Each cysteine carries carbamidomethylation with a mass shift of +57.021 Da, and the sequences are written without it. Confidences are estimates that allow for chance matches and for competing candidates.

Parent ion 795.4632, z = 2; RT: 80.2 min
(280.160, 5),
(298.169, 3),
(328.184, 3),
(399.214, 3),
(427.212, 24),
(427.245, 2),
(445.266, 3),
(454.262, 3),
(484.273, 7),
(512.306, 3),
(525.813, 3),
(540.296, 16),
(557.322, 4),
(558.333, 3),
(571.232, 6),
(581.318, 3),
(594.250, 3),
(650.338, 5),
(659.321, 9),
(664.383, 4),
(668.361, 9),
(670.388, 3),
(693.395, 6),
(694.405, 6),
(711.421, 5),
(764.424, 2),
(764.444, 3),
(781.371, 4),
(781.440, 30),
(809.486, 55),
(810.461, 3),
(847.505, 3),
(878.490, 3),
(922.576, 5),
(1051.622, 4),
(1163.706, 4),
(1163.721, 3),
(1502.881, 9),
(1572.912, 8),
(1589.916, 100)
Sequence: SPLEIQLPGPLNALK - probable
PTMs: none; Elemental formula: C73H124N18O21; Precursor error: -4.4 ppm; Intensity explained: 77%; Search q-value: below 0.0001; Residues the ladder does not order: P2-L3, G9-L11, N12-K15
Annotated peaks: 1589.92 precursor, 809.49 y8, 781.44 b7, 427.21 b4, 540.30 b5, 1502.88 y14, 668.36 b6, 484.27 int. LEIQ, 694.41 y13-H2O++, 650.34 b6-H2O, 922.58 y9, 280.16 b3-H2O, 1163.72 y11, 298.17 b3, 512.31 a5, 878.49 b8, 445.27 y4, 525.81 y10++, 764.42 b7-NH3

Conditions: Digestion: trypsin.